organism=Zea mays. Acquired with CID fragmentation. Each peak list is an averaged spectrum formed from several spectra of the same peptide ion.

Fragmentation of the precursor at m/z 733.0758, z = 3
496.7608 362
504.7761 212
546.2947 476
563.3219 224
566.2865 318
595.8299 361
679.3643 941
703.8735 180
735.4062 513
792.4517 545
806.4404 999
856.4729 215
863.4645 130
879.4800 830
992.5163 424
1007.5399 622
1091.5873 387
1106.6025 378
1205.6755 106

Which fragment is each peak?
566.2865 (y4); 679.3643 (y5 +I); 792.4517 (y6 +I); 879.4800 (y7 +S); 1007.5399 (y8 +Q); 1106.6025 (y9 +V); 1205.6755 (y10 +V); 563.3219 (b6); 735.4062 (b8 +TA); 806.4404 (b9 +A); 992.5163 (b10 +W); 496.7608 (b10²⁺); 1091.5873 (b11 +V); 546.2947 (b11²⁺); 595.8299 (b12²⁺ +V)

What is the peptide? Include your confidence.
AHALGITAAWVVQSIIEVYR, 99%